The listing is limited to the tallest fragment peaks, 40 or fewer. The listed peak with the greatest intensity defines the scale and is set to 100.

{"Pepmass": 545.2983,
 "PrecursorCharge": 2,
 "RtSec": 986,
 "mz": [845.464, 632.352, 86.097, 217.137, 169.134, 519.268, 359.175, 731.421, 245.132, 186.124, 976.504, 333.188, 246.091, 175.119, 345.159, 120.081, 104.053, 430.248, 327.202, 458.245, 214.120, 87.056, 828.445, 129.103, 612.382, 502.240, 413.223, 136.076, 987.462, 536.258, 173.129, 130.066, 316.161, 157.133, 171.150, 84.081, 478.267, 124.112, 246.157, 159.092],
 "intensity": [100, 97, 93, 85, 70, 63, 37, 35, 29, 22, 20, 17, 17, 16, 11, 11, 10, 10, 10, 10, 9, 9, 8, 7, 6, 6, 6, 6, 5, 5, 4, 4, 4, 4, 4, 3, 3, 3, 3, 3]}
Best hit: IMNVLWSAR
Reliability: 0.99
Mods: none; Molecular formula: C49H80N14O12S; Calculated mass: 1088.5801 Da; Cleavages seen: 8 of 8; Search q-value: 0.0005; Order not shown by the fragments: none
Peaks accounted for: 175.12 [y1], 246.16 [y2], 333.19 [y3], 519.27 [y4], 632.35 [y5], 731.42 [y6], 845.46 [y7], 976.50 [y8], 245.13 [b2], 359.18 [b3], 458.25 [b4], 316.16 [y3-NH3], 502.24 [y4-NH3], 828.45 [y7-NH3], 217.14 [a2], 430.25 [a4], 186.12 [int(NV-CO)], 214.12 [int(NV)], 246.09 [int(MN)], 327.20 [int(NVL)], 345.16 [int(MNV)], 86.10 [imm. L/I], 87.06 [imm. N], 104.05 [imm. M], 159.09 [imm. W]

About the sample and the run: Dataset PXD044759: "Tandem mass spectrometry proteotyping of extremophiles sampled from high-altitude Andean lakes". Conditions of this sample: organism: unclassified Chromatiaceae bacterium; strain: isolate SS13; material: cells. Proteolytic enzyme: trypsin. MS instrument: Q Exactive HF.